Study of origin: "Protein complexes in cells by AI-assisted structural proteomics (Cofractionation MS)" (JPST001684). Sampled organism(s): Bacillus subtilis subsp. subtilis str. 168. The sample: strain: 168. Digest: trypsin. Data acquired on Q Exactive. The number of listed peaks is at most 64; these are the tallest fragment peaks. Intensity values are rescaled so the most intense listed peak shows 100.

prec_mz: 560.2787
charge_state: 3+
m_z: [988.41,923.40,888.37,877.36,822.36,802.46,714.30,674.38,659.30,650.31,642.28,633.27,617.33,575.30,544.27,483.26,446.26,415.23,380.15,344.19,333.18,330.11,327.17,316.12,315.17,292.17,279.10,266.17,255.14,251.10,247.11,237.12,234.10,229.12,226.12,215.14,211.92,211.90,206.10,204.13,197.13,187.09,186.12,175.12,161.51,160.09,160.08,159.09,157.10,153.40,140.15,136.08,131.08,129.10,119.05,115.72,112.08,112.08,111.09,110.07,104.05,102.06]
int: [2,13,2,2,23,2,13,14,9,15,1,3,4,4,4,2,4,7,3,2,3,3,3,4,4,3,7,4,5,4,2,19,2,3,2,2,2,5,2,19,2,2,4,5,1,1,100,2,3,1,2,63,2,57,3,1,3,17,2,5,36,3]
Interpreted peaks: 102.06 E immonium, 104.05 M immonium, 110.07 H immonium, 129.10 y1-H2O, 136.08 Y immonium, 186.12 y2-H2O, 204.13 y2, 266.17 a2, 315.17 y3-H2O, 333.18 y3, 380.15 internal-TDY, 446.26 y4, 483.26 y8²⁺, 575.30 y5, 674.38 y6, 714.30 b6, 802.46 y7, 877.36 b7
Best hit: RHM(ox)GTDYKVEIEGK
Certainty: very strong, 99%
Elemental formula: C71H115N21O24S | Calculated mass: 1677.8145 Da | Explained intensity: 45% | Bonds covered: 7 of 13 | Protein: Chaperone protein DnaK (dnaK, P17820) | Residues: 69-82 | Species: Bacillus subtilis | Neutral mass: 1677.814 Da